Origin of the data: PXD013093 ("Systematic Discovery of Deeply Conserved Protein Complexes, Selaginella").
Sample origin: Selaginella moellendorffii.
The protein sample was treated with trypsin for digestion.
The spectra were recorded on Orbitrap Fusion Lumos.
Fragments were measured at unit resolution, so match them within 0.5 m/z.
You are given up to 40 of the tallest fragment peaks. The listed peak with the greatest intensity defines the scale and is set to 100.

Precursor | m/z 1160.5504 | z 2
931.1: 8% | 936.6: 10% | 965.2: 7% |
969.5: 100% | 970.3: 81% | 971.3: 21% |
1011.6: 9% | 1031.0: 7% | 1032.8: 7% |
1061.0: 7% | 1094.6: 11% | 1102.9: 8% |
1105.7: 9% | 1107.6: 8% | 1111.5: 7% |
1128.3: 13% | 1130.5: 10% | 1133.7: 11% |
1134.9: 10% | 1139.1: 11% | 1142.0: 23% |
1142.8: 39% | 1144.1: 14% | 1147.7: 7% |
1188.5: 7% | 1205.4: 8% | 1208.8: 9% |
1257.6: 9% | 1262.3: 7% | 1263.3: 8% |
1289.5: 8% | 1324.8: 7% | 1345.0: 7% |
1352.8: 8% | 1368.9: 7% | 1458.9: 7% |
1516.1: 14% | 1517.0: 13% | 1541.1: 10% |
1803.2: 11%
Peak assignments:
- y8, 1094.6
- y9, 1257.6
- y10, 1345.0
- y11, 1458.9
- y15, 1803.2
- b12-H2O, 1208.8
Rank 1: VAM[Oxidation]SISSLGNSYLQESEFWR
Certainty: 90%
Other contenders: none
Modifications: oxidation on M3
Calculated monoisotopic mass: 2319.0841 Da
Bonds covered: 5 of 19
Observed mass: 2319.086 Da
Order taken from the database: V1-I5, S6-G9, L13-R20